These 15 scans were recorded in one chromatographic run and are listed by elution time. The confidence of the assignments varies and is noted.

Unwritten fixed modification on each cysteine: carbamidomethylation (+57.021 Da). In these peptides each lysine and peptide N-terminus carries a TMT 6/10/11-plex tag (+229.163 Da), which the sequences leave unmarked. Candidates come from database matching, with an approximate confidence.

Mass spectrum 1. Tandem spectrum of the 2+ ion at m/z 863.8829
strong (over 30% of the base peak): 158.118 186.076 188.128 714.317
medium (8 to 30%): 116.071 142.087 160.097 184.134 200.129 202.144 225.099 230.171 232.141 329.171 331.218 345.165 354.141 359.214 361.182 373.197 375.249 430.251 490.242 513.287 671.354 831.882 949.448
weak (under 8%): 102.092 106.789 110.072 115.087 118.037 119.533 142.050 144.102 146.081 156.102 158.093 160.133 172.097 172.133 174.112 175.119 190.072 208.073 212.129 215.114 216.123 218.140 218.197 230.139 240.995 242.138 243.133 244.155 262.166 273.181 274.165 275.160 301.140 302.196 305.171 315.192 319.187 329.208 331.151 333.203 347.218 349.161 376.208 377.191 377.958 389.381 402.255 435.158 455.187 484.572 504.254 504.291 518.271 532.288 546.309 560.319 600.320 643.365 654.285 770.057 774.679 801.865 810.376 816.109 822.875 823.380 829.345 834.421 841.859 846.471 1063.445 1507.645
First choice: EAM(ox)SAYN(deam)SHEEGR
Confidence: 0.90
Also possible: none
Mass error: +2.6 ppm
Share of listed intensity explained: 38%
Cleavages seen: 8 of 12
Residues the ladder does not order: M3-S4, A5-Y6, S8-E10
Ions assigned: immonium H = 110.072, y1-NH3 = 158.093, y1 = 175.119, y2-NH3 = 215.114, cleaved tag = 230.171, y2 = 232.141, a1 = 331.218, int SHE = 354.141, b1 = 359.214, y3 = 361.182, a2 = 402.255, b2 = 430.251, b3-CH4SO = 513.287, b4-CH4SO = 600.320, b5-CH4SO = 671.354, y6 = 714.317, y7 = 829.345, precursor-CH4SO++ = 831.882, b6-CH4SO = 834.421, b7-CH4SO = 949.448, y9 = 1063.445

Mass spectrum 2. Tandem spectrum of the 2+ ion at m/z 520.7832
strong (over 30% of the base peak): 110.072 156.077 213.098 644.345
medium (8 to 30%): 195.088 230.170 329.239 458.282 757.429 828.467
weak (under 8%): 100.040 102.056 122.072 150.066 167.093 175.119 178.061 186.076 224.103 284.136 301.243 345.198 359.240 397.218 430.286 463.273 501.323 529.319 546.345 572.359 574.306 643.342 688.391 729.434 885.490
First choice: VEADLAGH
Confidence: 0.80
Also possible: VEADIAGH, probability 0.20
Ions assigned, taking the likeliest candidate: immonium E = 102.056, immonium H = 110.072, y1 = 156.077, y2-H2O = 195.088, y2 = 213.098, cleaved tag = 230.170, y3 = 284.136, a1 = 301.243, b1 = 329.239, y4 = 397.218, a2 = 430.286, b2 = 458.282, a3 = 501.323, b3 = 529.319, b4 = 644.345, a5 = 729.434, b5 = 757.429, b6 = 828.467, b7 = 885.490

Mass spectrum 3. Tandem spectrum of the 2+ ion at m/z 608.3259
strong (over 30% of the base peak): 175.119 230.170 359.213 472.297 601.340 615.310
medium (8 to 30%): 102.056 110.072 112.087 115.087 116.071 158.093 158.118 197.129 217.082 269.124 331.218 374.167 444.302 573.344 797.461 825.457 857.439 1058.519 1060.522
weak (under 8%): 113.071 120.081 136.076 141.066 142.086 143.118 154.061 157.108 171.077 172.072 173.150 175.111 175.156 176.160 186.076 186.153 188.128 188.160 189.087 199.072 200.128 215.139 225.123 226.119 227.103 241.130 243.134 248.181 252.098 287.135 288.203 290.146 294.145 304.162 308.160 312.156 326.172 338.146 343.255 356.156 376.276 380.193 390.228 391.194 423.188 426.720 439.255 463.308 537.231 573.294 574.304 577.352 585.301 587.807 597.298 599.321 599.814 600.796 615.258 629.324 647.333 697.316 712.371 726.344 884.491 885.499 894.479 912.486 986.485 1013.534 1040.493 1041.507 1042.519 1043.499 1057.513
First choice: ELEE(-h2o)ISER
Confidence: 0.45
Also possible: ELEE(-h2o)LSER, probability 0.45
Ions assigned, taking the likeliest candidate: immonium E = 102.056, immonium R-NH3 = 112.087, y1-H2O = 157.108, y1-NH3 = 158.093, y1 = 175.119, int SE-CO = 189.087, int E(-h2o)I-CO = 197.129, int SE-H2O = 199.072, int LE-CO = 215.139, int SE = 217.082, int E(-h2o)I = 225.123, cleaved tag = 230.170, int LE = 243.134, y2-NH3 = 287.135, int E(-h2o)IS-H2O = 294.145, y2 = 304.162, y5++ = 308.160, int E(-h2o)IS = 312.156, a1 = 331.218, b1 = 359.213, y3-NH3 = 374.167, y3 = 391.194, a2 = 444.302, b2 = 472.297, a3 = 573.344, y5-H2O = 597.298, precursor-H2O++ = 599.321, precursor-NH3++ = 599.814, b3 = 601.340, y5 = 615.310, b4 = 712.371, y6-H2O = 726.344, a5 = 797.461, b5 = 825.457, y7 = 857.439, a6 = 884.491, b6-H2O = 894.479, b6 = 912.486

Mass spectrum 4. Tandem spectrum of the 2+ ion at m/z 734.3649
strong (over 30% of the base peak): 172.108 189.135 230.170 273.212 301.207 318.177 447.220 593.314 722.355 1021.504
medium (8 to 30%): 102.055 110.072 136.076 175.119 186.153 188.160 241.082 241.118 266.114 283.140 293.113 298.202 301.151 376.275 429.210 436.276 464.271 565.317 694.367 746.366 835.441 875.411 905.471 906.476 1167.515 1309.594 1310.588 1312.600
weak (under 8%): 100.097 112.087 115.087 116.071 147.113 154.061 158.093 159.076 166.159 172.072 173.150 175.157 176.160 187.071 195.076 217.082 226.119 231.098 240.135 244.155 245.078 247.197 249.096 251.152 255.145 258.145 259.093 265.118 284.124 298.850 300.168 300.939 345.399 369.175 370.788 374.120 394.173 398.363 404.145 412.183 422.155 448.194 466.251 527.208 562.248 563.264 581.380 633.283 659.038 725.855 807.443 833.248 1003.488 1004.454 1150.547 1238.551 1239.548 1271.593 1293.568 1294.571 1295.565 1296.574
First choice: AYEEIADEE(me)R
Confidence: 0.85
Also possible: something else, probability 0.15
Mass error: +4.1 ppm
Share of listed intensity explained: 67%
Cleavages seen: 9 of 9
Residues the ladder does not order: none
Ions assigned: immonium E = 102.055, immonium R-NH3 = 112.087, immonium Y = 136.076, y1-NH3 = 158.093, int AD-CO = 159.076, y1 = 175.119, int AD = 187.071, int DE-CO = 217.082, cleaved tag = 230.170, int EE-CO = 231.098, int EE-H2O = 241.082, int DE = 245.078, int EE = 259.093, int YE-CO = 265.118, a1 = 273.212, int YE = 293.113, y2-H2O = 300.168, y2-NH3 = 301.151, b1 = 301.207, y2 = 318.177, int YEE-H2O = 404.145, int YEE = 422.155, y3-H2O = 429.210, a2 = 436.276, y3 = 447.220, b2 = 464.271, y4 = 562.248, a3 = 565.317, b3 = 593.314, y5 = 633.283, b4 = 722.355, precursor-NH3++ = 725.855, y6 = 746.366, a5 = 807.443, b5 = 835.441, y7 = 875.411, b6 = 906.476, b7-H2O = 1003.488, y8 = 1004.454, b7 = 1021.504, b8 = 1150.547, y9 = 1167.515

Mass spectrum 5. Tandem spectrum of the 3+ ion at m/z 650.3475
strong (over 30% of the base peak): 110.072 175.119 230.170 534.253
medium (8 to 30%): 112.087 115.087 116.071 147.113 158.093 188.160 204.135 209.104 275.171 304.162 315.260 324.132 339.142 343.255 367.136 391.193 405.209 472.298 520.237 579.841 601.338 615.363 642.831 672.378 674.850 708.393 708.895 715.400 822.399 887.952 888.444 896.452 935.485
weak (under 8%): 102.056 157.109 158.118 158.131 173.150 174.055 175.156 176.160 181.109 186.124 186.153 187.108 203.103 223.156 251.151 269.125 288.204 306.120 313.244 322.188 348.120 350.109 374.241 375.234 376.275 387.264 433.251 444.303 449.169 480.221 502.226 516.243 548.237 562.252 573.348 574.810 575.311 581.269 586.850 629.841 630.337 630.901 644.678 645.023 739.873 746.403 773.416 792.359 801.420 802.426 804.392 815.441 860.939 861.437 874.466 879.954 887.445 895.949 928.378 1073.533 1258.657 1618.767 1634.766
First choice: LEEAEKAADE(me)SER
Confidence: 0.65
Also possible: LEEAEKAADESE(me)R, probability 0.10; LEEAEKAAD(me)ESER, probability 0.10; something else, probability 0.15
Ions assigned, taking the likeliest candidate: immonium E = 102.056, immonium R-NH3 = 112.087, y1-H2O = 157.109, y1-NH3 = 158.093, y1 = 175.119, cleaved tag = 230.170, y2 = 304.162, a1 = 315.260, b1 = 343.255, y3 = 391.193, a2 = 444.303, b2 = 472.298, y4-H2O = 516.243, y4 = 534.253, a3 = 573.348, y8++ = 574.810, y8++ M+1 = 575.311, b6++ = 579.841, b3 = 601.338, b7++ = 615.363, precursor-NH3+++ = 644.678, b4 = 672.378, y10++ = 674.850, b9++ = 708.393, b9++ M+1 = 708.895, b5 = 801.420

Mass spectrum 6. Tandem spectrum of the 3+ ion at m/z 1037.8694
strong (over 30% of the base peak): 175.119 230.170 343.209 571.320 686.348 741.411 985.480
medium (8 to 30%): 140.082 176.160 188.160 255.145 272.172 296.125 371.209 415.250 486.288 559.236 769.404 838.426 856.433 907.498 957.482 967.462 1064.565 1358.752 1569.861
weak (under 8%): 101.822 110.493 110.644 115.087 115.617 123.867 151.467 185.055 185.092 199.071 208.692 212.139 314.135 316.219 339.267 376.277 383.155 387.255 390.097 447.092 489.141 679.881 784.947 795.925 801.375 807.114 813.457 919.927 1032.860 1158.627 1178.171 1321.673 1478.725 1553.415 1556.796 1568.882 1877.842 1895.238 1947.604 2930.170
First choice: NAAD(-h2o)SVSEPSESTGPITVKDDVEAPR
Confidence: 0.65
Also possible: NAADS(-h2o)VSEPSESTGPITVKDDVEAPR, probability 0.15; NAADSVS(-h2o)EPSESTGPITVKDDVEAPR, probability 0.05
Ions assigned, taking the likeliest candidate: y1 = 175.119, int D(-h2o)S = 185.055, int PS = 185.092, cleaved tag = 230.170, y2-NH3 = 255.145, y2 = 272.172, int SEP-H2O = 296.125, int SEP = 314.135, a1 = 316.219, y3 = 343.209, a2 = 387.255, b2 = 415.250, b3 = 486.288, int PSESTG = 559.236, y5 = 571.320, y10++ = 679.881, y6 = 686.348, a6 = 741.411, b6 = 769.404, y12++ = 784.947, y7 = 801.375, y13++ = 813.457, b7-H2O = 838.426, b7 = 856.433, y15++ = 907.498, a8 = 957.482, b8-H2O = 967.462, b8 = 985.480, y8 = 1158.627, y10 = 1358.752, y12 = 1568.882

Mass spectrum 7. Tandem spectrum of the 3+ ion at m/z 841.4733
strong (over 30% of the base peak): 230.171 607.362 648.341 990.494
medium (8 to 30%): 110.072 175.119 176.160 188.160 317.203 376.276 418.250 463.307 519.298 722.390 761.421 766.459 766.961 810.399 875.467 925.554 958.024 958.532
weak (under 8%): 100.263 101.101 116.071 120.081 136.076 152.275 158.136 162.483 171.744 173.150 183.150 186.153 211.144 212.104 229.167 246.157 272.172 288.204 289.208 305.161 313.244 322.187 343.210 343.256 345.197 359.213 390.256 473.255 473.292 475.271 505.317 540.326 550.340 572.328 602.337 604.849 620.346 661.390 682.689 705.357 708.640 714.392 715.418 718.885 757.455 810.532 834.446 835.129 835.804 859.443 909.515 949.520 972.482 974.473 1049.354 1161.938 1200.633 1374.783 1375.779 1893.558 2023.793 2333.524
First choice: STTELNDPLIEKN(deam)GSSK with an M+1 precursor
Confidence: 0.90
Also possible: none
Share of listed intensity explained: 74%
Cleavages seen: 15 of 16
Residues the ladder does not order: P8-L9
Ions assigned: int PL-CO = 183.150, int PL = 211.144, cleaved tag = 230.171, a1 = 289.208, b1 = 317.203, y1 = 376.276, a2 = 390.256, b2 = 418.250, y2 = 463.307, int KN(deam) = 473.292, b3 = 519.298, y6++ = 540.326, y3 = 550.340, int EKN(deam) = 602.337, y7++ = 604.849, y4 = 607.362, a4 = 620.346, b4 = 648.341, y8++ = 661.390, y5-NH3 = 705.357, int IEKN(deam) = 715.418, y5 = 722.390, y10-H2O++ = 757.455, b5 = 761.421, y10++ = 766.459, y10++ M+1 = 766.961, int PLIEK = 810.532, precursor-H2O+++ = 835.129, b6 = 875.467, int PLIEKN(deam) = 925.554, b13-NH3++ = 949.520, b13++ = 958.024, b13++ M+1 = 958.532, b7-H2O = 972.482, b7 = 990.494, b9 = 1200.633

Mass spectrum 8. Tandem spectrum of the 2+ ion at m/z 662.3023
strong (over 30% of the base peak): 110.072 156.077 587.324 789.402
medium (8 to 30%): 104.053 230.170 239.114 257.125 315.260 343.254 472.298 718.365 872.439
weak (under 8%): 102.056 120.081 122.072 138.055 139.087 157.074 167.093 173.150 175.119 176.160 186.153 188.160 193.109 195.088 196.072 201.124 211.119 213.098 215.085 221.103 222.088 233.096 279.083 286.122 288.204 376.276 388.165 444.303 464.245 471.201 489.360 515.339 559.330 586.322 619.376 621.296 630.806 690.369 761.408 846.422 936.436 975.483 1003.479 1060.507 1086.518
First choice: IEDMAM(ox)MTH
Confidence: 0.50
Also possible: LEDMAM(ox)MTH, probability 0.50
Ions assigned, taking the likeliest candidate: immonium E = 102.056, immonium M = 104.053, immonium H = 110.072, y1 = 156.077, int MT-H2O = 215.085, cleaved tag = 230.170, int MT = 233.096, y2-H2O = 239.114, y2 = 257.125, int M(ox)M = 279.083, a1 = 315.260, b1 = 343.254, y3 = 388.165, a2 = 444.303, y4-CH4SO = 471.201, b2 = 472.298, a3 = 559.330, b3 = 587.324, a4 = 690.369, b4 = 718.365, a5 = 761.408, b5 = 789.402, b6-CH4SO = 872.439, b6 = 936.436, b7-CH4SO = 1003.479

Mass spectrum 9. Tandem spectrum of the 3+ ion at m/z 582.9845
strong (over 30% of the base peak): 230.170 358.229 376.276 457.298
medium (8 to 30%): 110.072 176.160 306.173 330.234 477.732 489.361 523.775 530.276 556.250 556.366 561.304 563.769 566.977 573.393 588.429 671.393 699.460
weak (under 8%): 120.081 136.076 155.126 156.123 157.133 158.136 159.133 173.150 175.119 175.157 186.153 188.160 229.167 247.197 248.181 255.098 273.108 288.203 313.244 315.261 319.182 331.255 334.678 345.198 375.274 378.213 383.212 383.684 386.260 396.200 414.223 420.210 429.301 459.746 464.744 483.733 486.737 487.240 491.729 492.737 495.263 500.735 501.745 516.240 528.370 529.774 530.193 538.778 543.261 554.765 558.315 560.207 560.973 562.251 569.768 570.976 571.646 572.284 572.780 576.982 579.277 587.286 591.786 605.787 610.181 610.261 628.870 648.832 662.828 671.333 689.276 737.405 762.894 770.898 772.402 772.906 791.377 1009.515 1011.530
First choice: QVVDSAYEVIK with a calcium ion in place of two protons (+37.947 Da) (unlocalised)
Confidence: 0.90
Also possible: none
Ions assigned: immonium Y = 136.076, cleaved tag = 230.170, a1 = 330.234, b1 = 358.229, y1 = 376.276, y4++ = 378.213, a2 = 429.301, b2 = 457.298, y5++ = 459.746, y2 = 489.361, y6++ = 495.263, a3 = 528.370, y7-H2O++ = 529.774, y7-H2O++ M+1 = 530.276, y7++ = 538.778, b3 = 556.366, precursor-H2O+++ = 576.982, y8-H2O++ = 587.286, y3 = 588.429, b4 = 671.393, y4-H2O = 737.405

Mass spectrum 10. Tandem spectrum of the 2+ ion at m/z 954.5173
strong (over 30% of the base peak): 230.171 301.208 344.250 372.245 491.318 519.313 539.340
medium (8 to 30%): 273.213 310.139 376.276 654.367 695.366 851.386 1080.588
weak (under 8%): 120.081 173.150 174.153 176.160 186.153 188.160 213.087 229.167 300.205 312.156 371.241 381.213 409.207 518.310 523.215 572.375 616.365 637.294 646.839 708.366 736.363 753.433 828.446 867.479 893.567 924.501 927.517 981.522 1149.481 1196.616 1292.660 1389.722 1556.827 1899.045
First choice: AAFPPDVGGNVDYK
Confidence: 0.99
Also possible: none
Mass error: +0.3 ppm
Share of listed intensity explained: 91%
Cleavages seen: 12 of 13
Residues the ladder does not order: P5-D6
Ions assigned: immonium F = 120.081, int PD = 213.087, cleaved tag = 230.171, a1 = 273.213, b1 = 301.208, int PPD = 310.139, int PDV = 312.156, a2 = 344.250, b2 = 372.245, y1 = 376.276, int PPDV = 409.207, a3 = 491.318, b3 = 519.313, y2 = 539.340, b4 = 616.365, y10++ = 646.839, y3 = 654.367, y11++ = 695.366, y4 = 753.433, b6 = 828.446, y5 = 867.479, y6 = 924.501, b7 = 927.517, y7 = 981.522, y8 = 1080.588, y10 = 1292.660, y11 = 1389.722

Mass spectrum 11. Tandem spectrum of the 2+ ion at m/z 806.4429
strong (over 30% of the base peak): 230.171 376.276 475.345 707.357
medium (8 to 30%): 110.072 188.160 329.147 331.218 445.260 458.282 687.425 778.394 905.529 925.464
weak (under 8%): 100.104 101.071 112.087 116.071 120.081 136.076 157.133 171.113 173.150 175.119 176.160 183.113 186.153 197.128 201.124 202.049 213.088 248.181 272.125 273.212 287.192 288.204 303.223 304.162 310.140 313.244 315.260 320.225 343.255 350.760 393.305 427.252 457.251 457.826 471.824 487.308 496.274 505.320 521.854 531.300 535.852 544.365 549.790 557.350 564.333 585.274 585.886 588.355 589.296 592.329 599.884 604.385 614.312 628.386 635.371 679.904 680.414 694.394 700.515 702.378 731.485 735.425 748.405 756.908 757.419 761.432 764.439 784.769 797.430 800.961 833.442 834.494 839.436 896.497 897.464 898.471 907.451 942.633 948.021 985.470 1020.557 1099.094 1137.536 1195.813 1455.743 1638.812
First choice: TNFDAFPDKV
Confidence: 0.99
Also possible: none
Mass error: +0.2 ppm
Share of listed intensity explained: 52%
Cleavages seen: 7 of 9
Residues the ladder does not order: P7-D8, K9-V10
Ions assigned: immonium F = 120.081, cleaved tag = 230.171, a1 = 303.223, b1 = 331.218, b2-H2O = 427.252, b2 = 445.260, y2 = 475.345, a3 = 564.333, b3 = 592.329, y4 = 687.425, b4 = 707.357, b5 = 778.394, precursor-H2O++ = 797.430, y5 = 834.494, a6 = 897.464, a6 M+1 = 898.471, y6 = 905.529, b6-H2O = 907.451, b6 = 925.464, y7 = 1020.557, b8 = 1137.536

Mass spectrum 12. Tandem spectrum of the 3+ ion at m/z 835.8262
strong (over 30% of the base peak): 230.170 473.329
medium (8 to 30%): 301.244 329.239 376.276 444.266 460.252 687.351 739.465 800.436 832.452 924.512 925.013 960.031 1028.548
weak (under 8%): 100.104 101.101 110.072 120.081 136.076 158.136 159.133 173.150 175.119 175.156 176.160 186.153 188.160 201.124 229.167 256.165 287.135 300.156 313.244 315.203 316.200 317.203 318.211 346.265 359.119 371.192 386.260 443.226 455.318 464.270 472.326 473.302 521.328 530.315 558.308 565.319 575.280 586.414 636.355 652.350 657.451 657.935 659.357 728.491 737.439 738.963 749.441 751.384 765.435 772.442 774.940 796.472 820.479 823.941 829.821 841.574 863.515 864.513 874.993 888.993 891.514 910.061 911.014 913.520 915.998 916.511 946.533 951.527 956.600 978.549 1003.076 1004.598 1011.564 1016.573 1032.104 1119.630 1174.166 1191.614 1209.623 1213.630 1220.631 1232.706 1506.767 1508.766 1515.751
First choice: VDNEILN(deam)YKDLAALPK with an M+1 precursor
Confidence: 0.25
Also possible: something else, probability 0.75
Ions assigned: immonium Y = 136.076, cleaved tag = 230.170, int LAA = 256.165, int DLA = 300.156, a1 = 301.244, b1 = 329.239, int DNE = 359.119, int DLAA = 371.192, y1 = 376.276, b2 = 444.266, y2-H2O = 455.318, y2 = 473.329, int YK = 521.328, a3 = 530.315, b3 = 558.308, y3 = 586.414, int N(deam)YK = 636.355, y4 = 657.451, a4 = 659.357, b4 = 687.351, y5 = 728.491, y9++ = 738.963, y9++ M+1 = 739.465, int LN(deam)YK = 749.441, int N(deam)YKD = 751.384, a5 = 772.442, b9++ = 774.940, y10++ = 796.472, b5 = 800.436, b10-NH3++ = 823.941, precursor-NH3+++ = 829.821, b10++ = 832.452, y6 = 841.574, b11++ = 888.993, b6 = 913.520, b12-NH3++ = 915.998, b12++ = 924.512, b12++ M+1 = 925.013, y7 = 956.600, b13++ = 960.031, b14++ = 1016.573, b7 = 1028.548, b8 = 1191.614

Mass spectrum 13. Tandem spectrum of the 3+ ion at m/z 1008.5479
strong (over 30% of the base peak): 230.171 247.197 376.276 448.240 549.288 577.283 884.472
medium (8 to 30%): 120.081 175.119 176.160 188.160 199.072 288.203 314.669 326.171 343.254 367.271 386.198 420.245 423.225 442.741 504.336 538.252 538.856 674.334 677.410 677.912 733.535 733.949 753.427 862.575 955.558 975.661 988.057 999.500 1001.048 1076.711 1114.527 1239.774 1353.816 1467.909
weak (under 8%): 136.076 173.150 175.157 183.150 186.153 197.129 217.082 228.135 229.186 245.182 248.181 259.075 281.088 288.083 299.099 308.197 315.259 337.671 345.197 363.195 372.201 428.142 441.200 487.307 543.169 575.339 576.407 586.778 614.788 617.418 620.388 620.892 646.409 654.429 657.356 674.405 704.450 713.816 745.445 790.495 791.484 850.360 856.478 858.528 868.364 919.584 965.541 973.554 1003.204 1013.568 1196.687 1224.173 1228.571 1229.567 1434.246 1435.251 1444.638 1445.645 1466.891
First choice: W(diox)EPPLDDGGSEIINYTLEKK
Confidence: 0.90
Also possible: none
Mass error: +3.7 ppm
Share of listed intensity explained: 68%
Cleavages seen: 16 of 19
Residues the ladder does not order: P4-L5, S10-E11
Ions assigned: immonium Y = 136.076, int SE-H2O = 199.072, int SE = 217.082, int IN = 228.135, cleaved tag = 230.171, int DDG = 288.083, int PPL = 308.197, int PLD = 326.171, y2++ = 367.271, y1 = 376.276, a1 = 420.245, int PPLD = 423.225, int PLDD = 441.200, b1 = 448.240, int EK = 487.307, int PPLDD = 538.252, y5++ = 538.856, a2 = 549.288, b2 = 577.283, y6++ = 620.388, y6++ M+1 = 620.892, b3 = 674.334, y7++ = 677.410, y7++ M+1 = 677.912, y2 = 733.535, y8++ = 733.949, y9++ = 790.495, a5 = 856.478, y3 = 862.575, b5 = 884.472, y13++ = 955.558, y4 = 975.661, b6 = 999.500, y5 = 1076.711, b7 = 1114.527, y18++ = 1224.173, b9 = 1228.571, b9 M+1 = 1229.567, y6 = 1239.774, y7 = 1353.816, b11 = 1444.638, b11 M+1 = 1445.645, y8 = 1466.891

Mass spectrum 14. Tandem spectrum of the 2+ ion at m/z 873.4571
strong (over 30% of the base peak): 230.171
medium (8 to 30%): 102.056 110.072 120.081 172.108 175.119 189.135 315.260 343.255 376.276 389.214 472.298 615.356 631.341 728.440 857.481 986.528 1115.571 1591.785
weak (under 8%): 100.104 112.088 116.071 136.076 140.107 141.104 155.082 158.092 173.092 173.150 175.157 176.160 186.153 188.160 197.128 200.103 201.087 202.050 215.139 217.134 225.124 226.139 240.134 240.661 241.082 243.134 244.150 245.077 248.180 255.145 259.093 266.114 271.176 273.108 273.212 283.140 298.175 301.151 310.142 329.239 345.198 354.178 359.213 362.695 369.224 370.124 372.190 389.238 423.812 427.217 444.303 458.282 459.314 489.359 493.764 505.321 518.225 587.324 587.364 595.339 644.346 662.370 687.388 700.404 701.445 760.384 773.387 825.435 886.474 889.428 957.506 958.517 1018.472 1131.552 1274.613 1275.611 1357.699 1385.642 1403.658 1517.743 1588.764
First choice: IEE(me)LEEEIEAE(me)R
Confidence: 0.85
Also possible: something else, probability 0.15
Mass error: +3.6 ppm
Share of listed intensity explained: 55%
Cleavages seen: 9 of 11
Residues the ladder does not order: I8-E9, A10-E11
Ions assigned: immonium E = 102.056, immonium R-NH3 = 112.088, y1-NH3 = 158.092, y1 = 175.119, cleaved tag = 230.171, y2-NH3 = 301.151, a1 = 315.260, b1 = 343.255, y3-NH3 = 372.190, y3 = 389.214, a2 = 444.303, b2 = 472.298, a3 = 587.364, b3 = 615.356, y5 = 631.341, b4 = 728.440, y6 = 760.384, b5 = 857.481, y7 = 889.428, b6 = 986.528, y8 = 1018.472, b7 = 1115.571, y9 = 1131.552, y10 = 1274.613, y10 M+1 = 1275.611, b9 = 1357.699, y11-H2O = 1385.642, y11 = 1403.658

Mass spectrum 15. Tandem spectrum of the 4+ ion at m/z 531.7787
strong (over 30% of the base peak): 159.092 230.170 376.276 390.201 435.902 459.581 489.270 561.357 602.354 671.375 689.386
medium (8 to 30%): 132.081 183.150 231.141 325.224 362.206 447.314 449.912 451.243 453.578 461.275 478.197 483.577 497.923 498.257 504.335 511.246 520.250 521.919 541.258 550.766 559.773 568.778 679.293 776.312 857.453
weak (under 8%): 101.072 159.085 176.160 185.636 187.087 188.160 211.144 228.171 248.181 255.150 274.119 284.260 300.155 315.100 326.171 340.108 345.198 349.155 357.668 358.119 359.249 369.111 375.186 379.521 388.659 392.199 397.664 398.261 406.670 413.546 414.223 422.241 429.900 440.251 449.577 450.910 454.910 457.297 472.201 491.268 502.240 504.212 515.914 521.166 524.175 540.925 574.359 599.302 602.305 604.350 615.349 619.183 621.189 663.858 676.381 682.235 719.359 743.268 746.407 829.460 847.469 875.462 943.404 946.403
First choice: CVLSWLPPLDDGGAK and a potassium ion in place of a proton (+37.956 Da), position not fixed by the fragments
Confidence: 0.90
Also possible: none
Ions assigned: immonium W = 159.092, int LP-CO = 183.150, int LP = 211.144, cleaved tag = 230.170, int SW = 274.119, int PLD = 326.171, y1-NH3 = 359.249, a1 = 362.206, y1 = 376.276, b1 = 390.201, y6-NH3++ = 406.670, y2 = 447.314, a2 = 461.275, b2 = 489.270, y3 = 504.335, y8-H2O++ = 511.246, y8++ = 520.250, y9-H2O++ = 559.773, y4 = 561.357, y9++ = 568.778, a3 = 574.359, b3 = 602.354, b4-H2O = 671.375, b4 = 689.386, a5 = 847.469, b5-H2O = 857.453, b5 = 875.462

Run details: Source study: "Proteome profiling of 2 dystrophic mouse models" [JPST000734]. Material from Mus musculus was analysed. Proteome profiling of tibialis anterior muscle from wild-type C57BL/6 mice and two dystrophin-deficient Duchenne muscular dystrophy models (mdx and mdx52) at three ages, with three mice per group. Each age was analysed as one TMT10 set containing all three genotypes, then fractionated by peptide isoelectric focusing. Experimental condition: strain: C57BL/6 background; material: tibialis anterior muscle; health: mixed: healthy and Duchenne muscular dystrophy models; time: 80 weeks of age; multiplexed genotypes: wild type, mdx, mdx52 (3 mice each); fraction: IEF fraction 31. Enzyme used for proteolysis: trypsin. Data were collected with HCD fragmentation on Q Exactive.